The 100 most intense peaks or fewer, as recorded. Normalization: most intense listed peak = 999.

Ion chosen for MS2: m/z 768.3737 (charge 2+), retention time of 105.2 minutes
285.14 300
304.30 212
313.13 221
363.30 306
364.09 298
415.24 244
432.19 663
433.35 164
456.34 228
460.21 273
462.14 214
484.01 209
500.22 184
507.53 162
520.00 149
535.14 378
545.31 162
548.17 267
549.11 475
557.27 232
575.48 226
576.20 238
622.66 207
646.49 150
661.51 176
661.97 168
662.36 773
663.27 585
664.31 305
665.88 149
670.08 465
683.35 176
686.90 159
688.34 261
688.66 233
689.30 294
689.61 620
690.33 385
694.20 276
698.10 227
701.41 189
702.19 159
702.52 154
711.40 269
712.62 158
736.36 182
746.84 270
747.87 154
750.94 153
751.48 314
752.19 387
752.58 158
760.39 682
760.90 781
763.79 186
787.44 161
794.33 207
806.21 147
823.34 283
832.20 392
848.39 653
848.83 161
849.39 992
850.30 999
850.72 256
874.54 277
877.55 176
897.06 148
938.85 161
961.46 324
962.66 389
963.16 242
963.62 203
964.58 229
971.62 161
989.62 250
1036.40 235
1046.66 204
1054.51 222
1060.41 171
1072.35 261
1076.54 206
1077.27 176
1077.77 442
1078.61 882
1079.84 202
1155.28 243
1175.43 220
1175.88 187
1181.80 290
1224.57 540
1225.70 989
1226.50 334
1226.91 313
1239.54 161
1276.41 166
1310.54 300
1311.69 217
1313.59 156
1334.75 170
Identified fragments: 313.13 is b4, 363.30 is y3, 460.21 is b5, 548.17 is y5, 557.27 is b6-H2O, 575.48 is b6, 662.36 is y6, 688.34 is b7, 848.39 is y7, 874.54 is b8, 961.46 is y8, 1076.54 is y9
Sequence: AAGLFDLWNGQTDK
Posterior probability: 90%
Modified residues: none
Monoisotopic mass: 1534.7416 Da
Mass error: -5.7 ppm
Explained intensity: 14%
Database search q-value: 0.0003
Source protein: Light harvesting protein (AB1Y20_008348, A0AB34IR02)
Position in protein: 170-183
Organism: Prymnesium parvum
Precursor neutral mass: 1534.733 Da
Residues the ladder does not order: A1-L4, G10-Q11, T12-K14

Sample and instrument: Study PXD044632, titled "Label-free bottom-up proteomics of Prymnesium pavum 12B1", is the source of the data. Organism: Prymnesium parvum. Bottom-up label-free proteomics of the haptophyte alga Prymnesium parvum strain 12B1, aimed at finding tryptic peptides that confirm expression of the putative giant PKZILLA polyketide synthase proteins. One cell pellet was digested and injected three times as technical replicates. Sample details: strain: 12B1; material: lyophilized cell pellet; extract: tryptic peptides (urea/SDS lysate). The protein sample was treated with trypsin for digestion. These are CID spectra acquired on Orbitrap Fusion. Fragment m/z values are accurate only to about 0.5.